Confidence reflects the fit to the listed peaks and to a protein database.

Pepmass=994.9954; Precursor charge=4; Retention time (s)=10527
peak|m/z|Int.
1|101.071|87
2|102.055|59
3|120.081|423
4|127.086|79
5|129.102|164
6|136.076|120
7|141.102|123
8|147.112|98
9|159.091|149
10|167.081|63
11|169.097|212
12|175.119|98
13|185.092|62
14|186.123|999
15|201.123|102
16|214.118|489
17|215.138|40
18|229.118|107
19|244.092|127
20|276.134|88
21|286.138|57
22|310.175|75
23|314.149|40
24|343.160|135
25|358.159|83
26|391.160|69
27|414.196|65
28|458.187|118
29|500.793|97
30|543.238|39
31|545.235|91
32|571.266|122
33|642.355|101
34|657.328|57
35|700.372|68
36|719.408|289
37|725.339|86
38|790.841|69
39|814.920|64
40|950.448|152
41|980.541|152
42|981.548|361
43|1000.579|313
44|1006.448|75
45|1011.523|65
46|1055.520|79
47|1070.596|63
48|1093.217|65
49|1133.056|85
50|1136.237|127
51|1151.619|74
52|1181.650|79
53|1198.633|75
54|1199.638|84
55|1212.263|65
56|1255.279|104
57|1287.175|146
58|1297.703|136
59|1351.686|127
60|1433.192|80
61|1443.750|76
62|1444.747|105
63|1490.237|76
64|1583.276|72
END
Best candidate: NVEDIELWLYEVEGHLASDDYGKDLTNVQNLQKK via the M+1 peak
Est. probability: 0.45
Measured neutral mass: 3975.952 Da (M+1 peak)
Fragment annotation: y1 +K = 147.11 | b2 +NV = 214.12 | b3 +E = 343.16 | b4 +D = 458.19 | b5 +I = 571.27 | y1-H2O = 129.10 | y11-NH3^2 = 642.36 | a2 = 186.12 | internal-VEG = 286.14 | internal-EDI = 358.16 | imm Q = 101.07 | imm E = 102.06 | imm Y = 136.08 | imm W = 159.09

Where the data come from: Organism of origin: Homo sapiens. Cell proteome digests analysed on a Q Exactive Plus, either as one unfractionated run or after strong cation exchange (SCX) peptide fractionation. Recorded for this sample: method: strong cation exchange fractionation; extract: strong cation exchange peptide fraction; fraction: SCX fraction X. Proteolysis: trypsin. Fragmentation was done with HCD.